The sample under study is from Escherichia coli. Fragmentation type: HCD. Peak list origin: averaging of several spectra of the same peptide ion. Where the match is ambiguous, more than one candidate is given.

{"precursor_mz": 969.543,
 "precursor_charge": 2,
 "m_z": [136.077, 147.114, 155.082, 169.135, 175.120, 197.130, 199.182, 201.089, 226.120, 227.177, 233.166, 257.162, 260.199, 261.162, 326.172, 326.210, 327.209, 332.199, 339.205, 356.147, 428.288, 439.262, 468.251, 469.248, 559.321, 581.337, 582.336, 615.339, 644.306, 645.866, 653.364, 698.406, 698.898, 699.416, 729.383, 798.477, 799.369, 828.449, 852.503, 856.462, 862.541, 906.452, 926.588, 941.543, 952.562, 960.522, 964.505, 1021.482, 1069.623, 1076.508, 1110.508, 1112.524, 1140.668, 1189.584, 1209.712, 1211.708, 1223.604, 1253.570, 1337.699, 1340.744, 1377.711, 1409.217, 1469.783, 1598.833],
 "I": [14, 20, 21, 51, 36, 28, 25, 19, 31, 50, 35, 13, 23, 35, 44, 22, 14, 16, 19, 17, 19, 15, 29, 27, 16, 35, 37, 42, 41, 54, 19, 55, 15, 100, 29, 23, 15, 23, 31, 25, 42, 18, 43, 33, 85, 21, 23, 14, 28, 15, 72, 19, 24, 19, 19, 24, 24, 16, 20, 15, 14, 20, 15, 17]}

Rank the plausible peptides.
LLIEEEAAKLVNPEELK
Conf.: almost certain

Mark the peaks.
147.11: y1, 260.20: y2, 615.34: y5, 729.38: y6, 828.45: y7, 941.54: y8, 1069.62: y9, 1140.67: y10, 1211.71: y11, 1340.74: y12, 1469.78: y13, 1598.83: y14, 856.46: y15^2, 227.18: b2, 1209.71: b11, 199.18: a2, 327.21: int. LVN, 356.15: int. PEE